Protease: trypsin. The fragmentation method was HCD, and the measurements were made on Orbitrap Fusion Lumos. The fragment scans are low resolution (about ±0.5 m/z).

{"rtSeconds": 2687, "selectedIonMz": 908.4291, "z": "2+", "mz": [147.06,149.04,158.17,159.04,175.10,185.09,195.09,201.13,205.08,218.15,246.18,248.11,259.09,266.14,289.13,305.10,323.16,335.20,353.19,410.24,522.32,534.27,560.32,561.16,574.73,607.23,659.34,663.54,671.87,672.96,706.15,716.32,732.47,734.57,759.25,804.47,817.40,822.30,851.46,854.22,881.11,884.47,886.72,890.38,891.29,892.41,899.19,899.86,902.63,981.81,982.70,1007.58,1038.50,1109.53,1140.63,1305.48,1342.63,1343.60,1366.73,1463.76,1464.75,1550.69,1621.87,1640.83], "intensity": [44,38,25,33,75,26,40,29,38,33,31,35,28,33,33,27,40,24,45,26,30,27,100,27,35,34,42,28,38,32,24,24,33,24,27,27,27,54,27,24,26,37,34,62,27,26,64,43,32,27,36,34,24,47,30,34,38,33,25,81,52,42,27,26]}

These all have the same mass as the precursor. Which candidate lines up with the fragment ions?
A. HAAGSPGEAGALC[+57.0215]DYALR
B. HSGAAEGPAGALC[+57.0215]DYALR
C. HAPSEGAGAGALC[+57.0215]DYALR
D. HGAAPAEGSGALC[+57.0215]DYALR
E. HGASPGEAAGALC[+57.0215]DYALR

The peptide is HGASPGEAAGALC[+57.0215]DYALR (E).

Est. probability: 98%
Labelled peaks:
175.10 → y1
522.32 → y4
1038.50 → y9
1109.53 → y10
1366.73 → y13
1463.76 → y14
732.47 → y14 2+
1550.69 → y15
1621.87 → y16
195.09 → b2
266.14 → b3
353.19 → b4
158.17 → y1-NH3
248.11 → b3-H2O
335.20 → b4-H2O
817.40 → b10-H2O
899.19 → precursor-H2O 2+
1464.75 → y14 iso1